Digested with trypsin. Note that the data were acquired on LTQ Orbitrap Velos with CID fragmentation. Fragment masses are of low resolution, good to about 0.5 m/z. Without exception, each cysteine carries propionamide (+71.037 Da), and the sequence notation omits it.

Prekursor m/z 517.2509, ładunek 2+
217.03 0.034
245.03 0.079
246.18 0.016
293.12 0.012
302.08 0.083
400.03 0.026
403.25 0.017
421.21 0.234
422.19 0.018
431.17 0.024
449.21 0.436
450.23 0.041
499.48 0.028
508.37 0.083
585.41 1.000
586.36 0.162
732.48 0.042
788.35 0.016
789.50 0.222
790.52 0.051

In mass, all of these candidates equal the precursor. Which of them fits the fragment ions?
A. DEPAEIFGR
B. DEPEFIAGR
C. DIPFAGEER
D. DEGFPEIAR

Final answer: D, DEGFPEIAR. b and y ions that find a matching peak: 3 for A, 2 for B, 1 for C and 8 for D.

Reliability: high, 99%
Peak labels:
* 217.03 = a2
* 245.03 = b2
* 246.18 = y2
* 302.08 = b3
* 421.21 = a4
* 431.17 = b4-H2O
* 449.21 = b4
* 450.23 = b4 isotope
* 508.37 = prec-H2O++
* 585.41 = y5
* 586.36 = y5 isotope
* 732.48 = y6
* 788.35 = b7
* 789.50 = y7
* 790.52 = y7 isotope